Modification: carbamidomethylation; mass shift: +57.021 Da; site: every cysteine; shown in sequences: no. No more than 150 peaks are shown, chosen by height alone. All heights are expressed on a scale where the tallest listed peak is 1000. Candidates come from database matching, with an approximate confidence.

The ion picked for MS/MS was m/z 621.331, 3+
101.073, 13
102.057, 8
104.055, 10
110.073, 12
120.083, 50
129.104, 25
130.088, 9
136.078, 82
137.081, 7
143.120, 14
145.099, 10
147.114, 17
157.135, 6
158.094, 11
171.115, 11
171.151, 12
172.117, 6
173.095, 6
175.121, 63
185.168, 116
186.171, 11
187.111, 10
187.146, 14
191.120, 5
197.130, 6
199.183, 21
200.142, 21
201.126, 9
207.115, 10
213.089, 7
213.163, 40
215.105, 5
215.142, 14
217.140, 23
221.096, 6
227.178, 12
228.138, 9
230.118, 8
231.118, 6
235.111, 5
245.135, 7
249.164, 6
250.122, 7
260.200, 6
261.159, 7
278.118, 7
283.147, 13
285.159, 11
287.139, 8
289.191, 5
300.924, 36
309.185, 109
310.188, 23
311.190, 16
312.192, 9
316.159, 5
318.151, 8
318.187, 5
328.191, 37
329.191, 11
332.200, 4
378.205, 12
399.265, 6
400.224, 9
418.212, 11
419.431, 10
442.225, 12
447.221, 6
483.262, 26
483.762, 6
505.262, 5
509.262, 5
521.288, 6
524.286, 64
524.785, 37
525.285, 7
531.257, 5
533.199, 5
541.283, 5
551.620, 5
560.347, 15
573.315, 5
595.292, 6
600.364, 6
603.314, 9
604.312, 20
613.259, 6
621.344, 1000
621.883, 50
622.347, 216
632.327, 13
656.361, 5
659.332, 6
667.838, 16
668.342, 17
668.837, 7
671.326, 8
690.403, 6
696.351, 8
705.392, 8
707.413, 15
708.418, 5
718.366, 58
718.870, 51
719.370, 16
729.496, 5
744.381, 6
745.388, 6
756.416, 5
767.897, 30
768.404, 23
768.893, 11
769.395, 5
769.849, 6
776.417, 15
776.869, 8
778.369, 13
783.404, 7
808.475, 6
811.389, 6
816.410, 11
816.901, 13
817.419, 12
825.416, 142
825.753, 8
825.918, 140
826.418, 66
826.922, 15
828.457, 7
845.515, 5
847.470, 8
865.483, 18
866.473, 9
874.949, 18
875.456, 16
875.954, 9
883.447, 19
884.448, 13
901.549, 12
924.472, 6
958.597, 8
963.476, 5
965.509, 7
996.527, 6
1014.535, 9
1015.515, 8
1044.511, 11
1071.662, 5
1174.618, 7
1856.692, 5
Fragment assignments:
| m/z | ion |
|---|---|
| 175.121 | y1 |
| 207.115 | y3(2+) |
| 744.381 | y6 |
| 524.286 | y8(2+) |
| 632.327 | y10(2+) |
| 667.838 | y11(2+) |
| 718.366 | y12(2+) |
| 767.897 | y13(2+) |
| 825.416 | y14(2+) |
| 874.949 | y15(2+) |
| 213.163 | b2 |
| 328.191 | b3 |
| 158.094 | y1-17 |
| 659.332 | y11-17(2+) |
| 816.410 | y14-18(2+) |
| 816.901 | y14-17(2+) |
| 185.168 | a2 |
| 145.099 | int. TA-28 |
| 173.095 | int. TA |
| 187.111 | int. VD-28 |
| 201.126 | int. VT |
| 215.105 | int. VD |
| 235.111 | int. FS |
| 110.073 | imm(H) |
| 120.083 | imm(F) |
| 186.171 | a2 iso1 |
| 329.191 | b3 iso1 |
| 524.785 | y8(2+) iso1 |
| 525.285 | y8(2+) iso2 |
| 668.342 | y11(2+) iso1 |
| 718.870 | y12(2+) iso1 |
| 719.370 | y12(2+) iso2 |
| 745.388 | y6 iso1 |
| 768.404 | y13(2+) iso1 |
| 825.918 | y14(2+) iso1 |
| 826.418 | y14(2+) iso2 |
| 826.922 | y14(2+) iso3 |
| 875.456 | y15(2+) iso1 |
| 875.954 | y15(2+) iso2 |
Shortlist:
* LVDVTATDFRPFSTHR [0.99]
Elemental formula: C83H128N24O25; Matched intensity: 32%; Cleavages seen: 10 of 15; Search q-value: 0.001; Source protein: tRNA (guanine-N(1)-)-methyltransferase (trmD, A0A1D2LVN2); Residues: 30-45; Measured neutral mass: 1860.971 Da
Another precursor seems to contribute: YGVQHVAQIGTFGTLAAK, charge 3, m/z 621.02; its peaks: y1 147.114, b2 221.096, y3 289.191, y6 560.347, y7 707.413, y9 865.483, b8 883.447

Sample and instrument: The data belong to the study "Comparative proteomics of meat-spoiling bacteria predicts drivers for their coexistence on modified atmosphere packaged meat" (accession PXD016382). Experimental condition: material: bacterial cells; medium: meat simulation medium; time: exponential growth phase. Proteolytic enzyme: trypsin. Run on Q Exactive HF-X, fragmented with HCD.